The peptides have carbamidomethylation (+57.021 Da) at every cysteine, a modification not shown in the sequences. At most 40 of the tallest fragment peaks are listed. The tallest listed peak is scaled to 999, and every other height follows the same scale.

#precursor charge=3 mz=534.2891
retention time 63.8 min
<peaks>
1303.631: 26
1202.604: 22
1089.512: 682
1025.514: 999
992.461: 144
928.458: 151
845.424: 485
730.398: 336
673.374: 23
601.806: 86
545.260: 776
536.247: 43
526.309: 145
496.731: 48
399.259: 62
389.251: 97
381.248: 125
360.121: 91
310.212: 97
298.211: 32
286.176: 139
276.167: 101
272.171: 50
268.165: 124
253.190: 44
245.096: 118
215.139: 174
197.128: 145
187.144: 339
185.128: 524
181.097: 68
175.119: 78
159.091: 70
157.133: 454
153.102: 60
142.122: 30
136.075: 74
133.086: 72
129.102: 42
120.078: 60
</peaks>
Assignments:
a2	157.13
y1	175.12
b2	185.13
internal-IT-CO	187.14
internal-IT-H2O	197.13
internal-IT	215.14
internal-PM(ox)	245.10
internal-AIT-H2O	268.17
y2	276.17
internal-AIT	286.18
b3	298.21
internal-PM(ox)D	360.12
b4-H2O	381.25
y3	389.25
b4	399.26
y8(2+)	496.73
y4	526.31
y9(2+)	545.26
y10(2+)	601.81
y5	673.37
y6	730.40
y7	845.42
y8-CH4SO	928.46
y8	992.46
y9-CH4SO	1025.51
y9	1089.51
y10	1202.60
Peptide call: IAITLPM(ox)DGFHLTR [99%]
Formula: C72H117N19O20S; Error: +0.7 ppm; Intensity explained: 90%; Cleavages seen: 12 of 13; Taxon: Sordaria macrospora; Observed mass: 1599.845 Da

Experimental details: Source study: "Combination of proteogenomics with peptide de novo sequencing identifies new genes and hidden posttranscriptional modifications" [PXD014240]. Sample: Sordaria macrospora. Experimental condition: strain: R19027 (wild type); genotype: wild type; genome: PRJNA391581; material: mycelium; time: 7 days; medium: BMM liquid medium; method: trypsin digestion, pH 8. The protein sample was treated with trypsin for digestion.